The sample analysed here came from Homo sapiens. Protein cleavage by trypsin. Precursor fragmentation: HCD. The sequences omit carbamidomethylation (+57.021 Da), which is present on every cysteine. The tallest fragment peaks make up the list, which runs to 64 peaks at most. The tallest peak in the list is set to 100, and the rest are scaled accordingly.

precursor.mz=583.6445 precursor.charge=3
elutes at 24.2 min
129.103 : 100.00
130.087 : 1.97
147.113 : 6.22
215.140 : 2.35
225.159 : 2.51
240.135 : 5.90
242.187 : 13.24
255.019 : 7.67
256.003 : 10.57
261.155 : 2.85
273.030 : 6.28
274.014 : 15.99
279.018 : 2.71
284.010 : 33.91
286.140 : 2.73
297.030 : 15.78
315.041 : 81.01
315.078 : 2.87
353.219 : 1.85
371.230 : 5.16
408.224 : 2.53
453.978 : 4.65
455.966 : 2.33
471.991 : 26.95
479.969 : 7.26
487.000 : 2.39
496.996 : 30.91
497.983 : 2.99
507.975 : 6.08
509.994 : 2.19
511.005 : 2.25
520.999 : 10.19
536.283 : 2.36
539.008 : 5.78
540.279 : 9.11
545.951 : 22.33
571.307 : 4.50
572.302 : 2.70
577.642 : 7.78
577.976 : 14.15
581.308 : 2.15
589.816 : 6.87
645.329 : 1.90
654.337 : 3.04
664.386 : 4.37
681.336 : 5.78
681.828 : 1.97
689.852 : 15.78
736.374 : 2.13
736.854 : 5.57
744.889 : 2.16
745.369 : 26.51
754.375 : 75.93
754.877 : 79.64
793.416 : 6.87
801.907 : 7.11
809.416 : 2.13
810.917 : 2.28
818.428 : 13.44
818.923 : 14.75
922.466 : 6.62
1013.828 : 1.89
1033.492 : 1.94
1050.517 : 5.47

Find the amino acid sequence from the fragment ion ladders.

A neutral mass of 1747.912 Da follows from the precursor at m/z 583.6445 with charge 3+.

y series, read from the C-terminus, beginning at water plus a proton (19.018):
y1 147.113: +128.095 = K
y2 261.155: +114.042 = N
y3 408.224: +147.069 = F
y4 536.283: +128.059 = Q
y5 664.386: +128.103 = K
y6 793.416: +129.030 = E
y7 922.466: +129.050 = E
y8 1050.517: +128.051 = Q
Whole peptide (MH+) minus the last y ion: 698.40 = an unresolved gap

b ions read from the N-terminal end; the starting point is a proton (1.007):
b2 242.187: +241.180 = perhaps K + L/I (order unknown)
b3 371.230: +129.043 = E
b5 571.307: +200.077 = perhaps A + E (order unknown)

b 571.307 plus y 1050.517 differs from the neutral mass plus two protons by 128.10 = K

These steps get as far as [241.180]E[200.077]KQEEKQFNK, leaving the gaps open.

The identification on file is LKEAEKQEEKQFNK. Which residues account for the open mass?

Gap 241.180 -> LK (241.179)
Gap 200.077 -> AE (200.080)
Its calculated mass is 1747.910 Da, and the precursor gives 1747.912.

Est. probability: 99%
Ion assignments:
  147.113 y1
  261.155 y2
  408.224 y3
  536.283 y4
  664.386 y5
  793.416 y6
  922.466 y7
  1050.517 y8
  589.816 y9++
  654.337 y10++
  689.852 y11++
  754.375 y12++
  818.428 y13++
  545.951 y13+++
  242.187 b2
  371.230 b3
  571.307 b5
  744.889 b12++
  801.907 b13++
  129.103 y1-H2O
  130.087 y1-NH3
  1033.492 y8-NH3
  581.308 y9-NH3++
  645.329 y10-H2O++
  681.336 y11-NH3++
  745.369 y12-H2O++
  809.416 y13-H2O++
  225.159 b2-NH3
  353.219 b3-H2O
  736.374 b12-NH3++
  577.642 prec-H2O+++
  577.976 prec-NH3+++
  754.877 y12++ 13C
  818.923 y13++ 13C